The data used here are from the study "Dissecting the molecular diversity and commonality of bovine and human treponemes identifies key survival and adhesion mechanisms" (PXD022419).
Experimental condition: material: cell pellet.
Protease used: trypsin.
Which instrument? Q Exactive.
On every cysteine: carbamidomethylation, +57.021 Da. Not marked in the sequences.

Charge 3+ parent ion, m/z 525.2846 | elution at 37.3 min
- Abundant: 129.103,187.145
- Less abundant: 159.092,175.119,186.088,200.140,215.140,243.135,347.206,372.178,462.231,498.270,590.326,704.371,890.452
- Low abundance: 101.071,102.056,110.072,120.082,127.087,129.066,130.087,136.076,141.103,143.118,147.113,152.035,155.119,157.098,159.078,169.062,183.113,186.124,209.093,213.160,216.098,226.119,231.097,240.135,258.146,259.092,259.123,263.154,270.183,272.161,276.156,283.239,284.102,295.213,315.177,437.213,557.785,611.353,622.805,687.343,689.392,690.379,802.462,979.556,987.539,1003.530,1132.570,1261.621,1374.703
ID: AKLEELWNKDTAR
Match confidence: 99%
Competing matches: none
Chemical formula: C69H112N20O22
Theoretical neutral mass: 1572.8260 Da
Matched intensity: 36%
Bond coverage: 10 of 12
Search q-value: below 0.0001
From protein: Knotted carbamoyltransferase YgeW (ygeW, A0A0B7GWW4)
What each peak is: 704.371 = y6 | 159.092 = W immonium | 890.452 = y7 | 347.206 = y3 | 462.231 = y4 | 372.178 = internal LEE | 200.140 = b2 | 590.326 = y5 | 175.119 = y1 | 1132.570 = y9 | 1374.703 = y11 | 687.343 = y6-NH3 | 1003.530 = y8 | 1261.621 = y10 | 102.056 = E immonium | 183.113 = b2-NH3 | 557.785 = y9-H2O++ | 437.213 = y7-NH3++ | 622.805 = y10-NH3++ | 295.213 = b3-H2O